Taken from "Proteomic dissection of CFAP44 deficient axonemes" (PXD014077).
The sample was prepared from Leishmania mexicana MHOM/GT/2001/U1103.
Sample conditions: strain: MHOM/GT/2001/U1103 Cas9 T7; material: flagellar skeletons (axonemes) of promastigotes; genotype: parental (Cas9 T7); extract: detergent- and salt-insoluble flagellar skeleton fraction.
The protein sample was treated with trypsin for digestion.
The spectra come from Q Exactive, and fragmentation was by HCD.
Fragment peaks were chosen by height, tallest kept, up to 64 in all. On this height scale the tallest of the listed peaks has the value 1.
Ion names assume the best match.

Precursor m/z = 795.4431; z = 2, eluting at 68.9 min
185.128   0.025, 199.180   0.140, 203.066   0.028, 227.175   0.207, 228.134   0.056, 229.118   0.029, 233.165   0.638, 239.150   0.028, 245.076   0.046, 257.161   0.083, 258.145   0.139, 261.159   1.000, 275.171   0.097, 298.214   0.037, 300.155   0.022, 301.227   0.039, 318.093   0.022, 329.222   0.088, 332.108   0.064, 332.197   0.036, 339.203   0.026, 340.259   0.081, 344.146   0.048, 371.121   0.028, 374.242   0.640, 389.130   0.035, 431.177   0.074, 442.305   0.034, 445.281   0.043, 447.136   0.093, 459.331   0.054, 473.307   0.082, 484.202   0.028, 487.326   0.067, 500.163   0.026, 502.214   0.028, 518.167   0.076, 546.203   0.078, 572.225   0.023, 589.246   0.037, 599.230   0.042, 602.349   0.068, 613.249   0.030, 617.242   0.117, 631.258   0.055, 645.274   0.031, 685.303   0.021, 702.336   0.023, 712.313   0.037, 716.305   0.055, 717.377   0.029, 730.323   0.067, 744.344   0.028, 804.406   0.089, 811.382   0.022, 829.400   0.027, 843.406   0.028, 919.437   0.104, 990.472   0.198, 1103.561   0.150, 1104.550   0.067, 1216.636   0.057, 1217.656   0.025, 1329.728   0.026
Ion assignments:
* 185.128 = LA internal
* 199.180 = LL-CO internal
* 203.066 = DS internal
* 227.175 = LL internal
* 228.134 = VQ internal
* 229.118 = EV internal
* 233.165 = a2
* 245.076 = DE internal
* 257.161 = y2-H2O
* 258.145 = y2-NH3
* 261.159 = b2
* 275.171 = y2
* 298.214 = LLA internal
* 300.155 = LAD internal
* 318.093 = DSD internal
* 332.108 = SDE internal
* 340.259 = LLL internal
* 344.146 = DEV internal
* 374.242 = b3
* 389.130 = ADSD internal
* 431.177 = SDEV internal
* 447.136 = DSDE internal
* 459.331 = a4
* 473.307 = y4
* 487.326 = b4
* 602.349 = y5
* 717.377 = y6
* 804.406 = y7
* 919.437 = y8
* 990.472 = y9
* 1103.561 = y10
* 1216.636 = b11
* 1329.728 = y12
Suggested sequence: IFLLLADSDEVVQK
Probability: 99%
Mods: none
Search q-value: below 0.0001
Source protein: Sperm-associated antigen 6 (LMXM_20_1400, E9AUS9)
Taxon: Leishmania mexicana